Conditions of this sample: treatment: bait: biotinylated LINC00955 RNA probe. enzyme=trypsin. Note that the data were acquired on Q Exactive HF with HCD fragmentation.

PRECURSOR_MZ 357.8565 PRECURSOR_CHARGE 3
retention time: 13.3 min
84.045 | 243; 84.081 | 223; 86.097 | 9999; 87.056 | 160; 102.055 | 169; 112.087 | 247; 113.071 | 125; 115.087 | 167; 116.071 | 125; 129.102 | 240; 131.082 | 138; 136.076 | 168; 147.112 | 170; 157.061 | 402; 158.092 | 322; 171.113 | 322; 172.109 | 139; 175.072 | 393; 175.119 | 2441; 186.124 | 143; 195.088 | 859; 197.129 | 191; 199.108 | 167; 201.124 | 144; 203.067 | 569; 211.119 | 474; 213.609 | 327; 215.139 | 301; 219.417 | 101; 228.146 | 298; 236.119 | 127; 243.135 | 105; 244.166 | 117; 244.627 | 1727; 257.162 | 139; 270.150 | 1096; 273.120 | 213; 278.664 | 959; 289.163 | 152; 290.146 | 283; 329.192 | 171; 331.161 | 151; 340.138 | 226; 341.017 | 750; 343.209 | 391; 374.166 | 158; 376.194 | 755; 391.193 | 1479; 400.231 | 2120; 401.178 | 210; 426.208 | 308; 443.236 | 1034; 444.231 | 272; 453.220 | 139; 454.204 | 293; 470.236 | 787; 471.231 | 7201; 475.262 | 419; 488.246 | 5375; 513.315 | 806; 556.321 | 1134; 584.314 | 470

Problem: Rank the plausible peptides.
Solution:
  ARENIPTDR	0.99

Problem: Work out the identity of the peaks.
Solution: 86.097 -> imm L/I, 471.231 -> b4, 488.246 -> y4, 175.119 -> y1, 244.627 -> y4++, 391.193 -> y3, 556.321 -> a5, 443.236 -> a4, 470.236 -> y4-H2O, 211.119 -> b2-NH3, 584.314 -> b5, 158.092 -> y1-NH3, 171.113 -> int PT-CO, 228.146 -> b2, 454.204 -> b4-NH3, 290.146 -> y2, 112.087 -> imm R-NH3, 84.045 -> imm E-H2O, 273.120 -> y2-NH3, 329.192 -> a3, 102.055 -> imm E, 199.108 -> int PT, 87.056 -> imm N, 374.166 -> y3-NH3, 453.220 -> b4-H2O, 236.119 -> b4++

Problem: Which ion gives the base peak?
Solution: m/z 86.097 = imm L/I; the immonium ion of leucine or isoleucine.

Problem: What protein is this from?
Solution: Pre-mRNA-processing factor 6 (PRPF6, O94906), residues 456 to 464.

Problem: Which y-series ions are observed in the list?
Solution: y1, y2, y3 and y4.

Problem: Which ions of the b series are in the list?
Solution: b2, b4 and b5.